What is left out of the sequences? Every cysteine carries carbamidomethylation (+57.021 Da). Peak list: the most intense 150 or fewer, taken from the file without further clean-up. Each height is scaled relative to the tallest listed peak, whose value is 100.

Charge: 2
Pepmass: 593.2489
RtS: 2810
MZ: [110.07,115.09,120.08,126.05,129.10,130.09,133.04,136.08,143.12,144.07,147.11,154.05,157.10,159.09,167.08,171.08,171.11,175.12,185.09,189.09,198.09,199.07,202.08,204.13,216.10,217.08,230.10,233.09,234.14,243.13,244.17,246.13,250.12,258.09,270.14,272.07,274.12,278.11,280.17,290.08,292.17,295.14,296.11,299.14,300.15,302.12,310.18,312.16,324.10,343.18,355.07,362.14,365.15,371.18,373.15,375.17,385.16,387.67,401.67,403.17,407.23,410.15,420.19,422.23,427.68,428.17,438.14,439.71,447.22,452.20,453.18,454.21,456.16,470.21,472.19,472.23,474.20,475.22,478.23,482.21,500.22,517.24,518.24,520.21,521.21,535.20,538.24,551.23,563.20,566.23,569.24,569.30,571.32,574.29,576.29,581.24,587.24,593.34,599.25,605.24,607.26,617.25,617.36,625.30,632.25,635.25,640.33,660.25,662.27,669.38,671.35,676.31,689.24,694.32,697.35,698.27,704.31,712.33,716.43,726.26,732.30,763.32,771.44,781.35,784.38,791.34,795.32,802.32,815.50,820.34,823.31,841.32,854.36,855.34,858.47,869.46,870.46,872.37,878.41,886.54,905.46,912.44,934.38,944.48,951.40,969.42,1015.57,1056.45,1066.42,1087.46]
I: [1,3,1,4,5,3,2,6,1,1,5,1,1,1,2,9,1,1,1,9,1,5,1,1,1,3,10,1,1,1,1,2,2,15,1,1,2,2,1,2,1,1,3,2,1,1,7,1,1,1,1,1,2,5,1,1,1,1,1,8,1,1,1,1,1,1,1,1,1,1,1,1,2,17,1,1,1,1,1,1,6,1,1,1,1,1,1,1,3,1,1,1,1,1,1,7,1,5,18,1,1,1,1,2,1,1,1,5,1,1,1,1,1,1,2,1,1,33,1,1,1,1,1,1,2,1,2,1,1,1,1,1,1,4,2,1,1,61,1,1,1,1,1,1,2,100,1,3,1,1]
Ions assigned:
y1	147.11
y2	310.18
y3	470.21
y4	599.25
y5	712.33
y6	872.37
y7	969.42
y8	1056.45
b2	217.08
y1-H2O	129.10
y1-NH3	130.09
y2-H2O	292.17
y3-H2O	452.20
y3-NH3	453.18
y4-H2O	581.24
y5-H2O	694.32
y6-H2O	854.36
y6-NH3	855.34
y6-H2O²⁺	427.68
y7-H2O	951.40
y8-NH3²⁺	520.21
b2-H2O	199.07
b4-H2O	456.16
b5-H2O	569.24
a2	189.09
internal SP-CO	157.10
internal SP-H2O	167.08
internal SP	185.09
internal PC-CO	230.10
internal LE	243.13
internal CL-CO	246.13
internal PC	258.09
internal EC-H2O	272.07
internal CL	274.12
internal EC	290.08
internal CY	324.10
internal PCL	371.18
internal CLE-H2O	385.16
internal CLE	403.17
internal PCLE	500.22
internal CLEC	563.20
internal LECY	566.23
internal PCLEC	660.25
internal PCLECY	823.31
Imm-C(cam)	133.04
Imm-Y	136.08
First choice: ESPCLECYK (0.99)
Modified residues: only the fixed ones
Share of listed intensity explained: 78%
Bonds covered: 8 of 8
Precursor neutral mass: 1184.483 Da
Residues whose order the peaks leave open: none

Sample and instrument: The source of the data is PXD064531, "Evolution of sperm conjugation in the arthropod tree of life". The sample: organism: Cuerna striata; material: spermatostyles (pooled from several males); extract: SDS-PAGE gel slice, in-gel tryptic digest; fraction: gel slice 3. The digest was prepared with trypsin. The instrument in this experiment was Orbitrap Fusion Lumos.